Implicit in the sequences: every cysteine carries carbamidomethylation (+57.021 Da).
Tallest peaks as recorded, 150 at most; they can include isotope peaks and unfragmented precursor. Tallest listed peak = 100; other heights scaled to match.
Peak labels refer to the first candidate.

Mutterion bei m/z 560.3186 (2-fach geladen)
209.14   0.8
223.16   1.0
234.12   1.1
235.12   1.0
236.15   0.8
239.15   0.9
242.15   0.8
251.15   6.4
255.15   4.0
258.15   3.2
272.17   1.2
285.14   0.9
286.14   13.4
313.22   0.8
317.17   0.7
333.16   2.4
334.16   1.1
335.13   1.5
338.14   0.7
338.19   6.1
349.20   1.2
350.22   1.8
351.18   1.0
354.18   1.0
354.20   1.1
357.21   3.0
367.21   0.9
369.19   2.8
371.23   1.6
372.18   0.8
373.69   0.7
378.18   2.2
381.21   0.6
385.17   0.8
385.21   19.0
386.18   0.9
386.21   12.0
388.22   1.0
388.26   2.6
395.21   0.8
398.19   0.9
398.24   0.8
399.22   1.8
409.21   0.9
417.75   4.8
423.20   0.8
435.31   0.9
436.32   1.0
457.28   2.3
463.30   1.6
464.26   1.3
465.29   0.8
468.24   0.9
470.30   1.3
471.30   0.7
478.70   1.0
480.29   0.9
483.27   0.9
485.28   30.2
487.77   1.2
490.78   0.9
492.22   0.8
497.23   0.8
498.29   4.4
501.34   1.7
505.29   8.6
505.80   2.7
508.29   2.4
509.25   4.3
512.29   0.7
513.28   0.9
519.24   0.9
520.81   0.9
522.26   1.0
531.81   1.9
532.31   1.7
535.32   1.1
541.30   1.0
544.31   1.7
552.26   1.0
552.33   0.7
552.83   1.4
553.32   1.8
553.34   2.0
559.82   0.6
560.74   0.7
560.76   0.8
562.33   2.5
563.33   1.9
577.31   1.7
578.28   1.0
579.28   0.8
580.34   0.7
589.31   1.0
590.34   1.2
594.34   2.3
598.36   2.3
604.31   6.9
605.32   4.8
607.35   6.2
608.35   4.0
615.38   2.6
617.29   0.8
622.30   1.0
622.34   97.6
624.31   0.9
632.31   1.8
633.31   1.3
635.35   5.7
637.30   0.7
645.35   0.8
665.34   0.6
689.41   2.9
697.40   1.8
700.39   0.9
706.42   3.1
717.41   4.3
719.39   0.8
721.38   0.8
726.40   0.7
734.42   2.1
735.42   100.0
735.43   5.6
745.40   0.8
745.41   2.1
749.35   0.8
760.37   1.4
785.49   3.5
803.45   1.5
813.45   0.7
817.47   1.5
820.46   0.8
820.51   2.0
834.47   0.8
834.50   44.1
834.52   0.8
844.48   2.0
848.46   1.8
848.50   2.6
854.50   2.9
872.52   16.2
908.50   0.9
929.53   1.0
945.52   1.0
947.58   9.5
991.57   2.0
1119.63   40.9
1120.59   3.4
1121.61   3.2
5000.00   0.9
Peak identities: 272.17 is y2 | 485.28 is y4 | 622.34 is y5 | 735.42 is y6 | 834.50 is y7 | 417.75 is y7(2+) | 947.58 is y8 | 531.81 is y9(2+) | 286.14 is b3 | 385.21 is b4 | 498.29 is b5 | 635.35 is b6 | 734.42 is b7 | 848.46 is b8 | 945.52 is b9 | 255.15 is y2-NH3 | 369.19 is y3-NH3 | 817.47 is y7-NH3 | 480.29 is b5-H2O | 464.26 is b9-H2O(2+) | 258.15 is a3 | 357.21 is a4 | 470.30 is a5 | 607.35 is a6 | 1119.63 is prec | 223.16 is internal LH-CO | 251.15 is internal LH | 350.22 is internal VLH | 351.18 is internal HVN | 471.30 is a5 M+1 | 532.31 is y9(2+) M+1 | 608.35 is a6 M+1
Putative IDs:
#1 GDIVLHVNPR [confident]
Modified residues: none | Calculated mass: 1118.6196 Da | Intensity explained: 66% | Backbone bonds with an ion: 9 of 9 | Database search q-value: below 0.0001 | Order taken from the database: none

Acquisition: The sample was prepared from Adineta vaga. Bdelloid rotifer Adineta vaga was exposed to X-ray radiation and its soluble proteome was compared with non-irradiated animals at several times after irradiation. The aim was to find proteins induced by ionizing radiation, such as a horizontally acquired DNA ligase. The sample: material: whole animal soluble protein extract. The digesting enzyme was trypsin. Instrument: timsTOF Pro.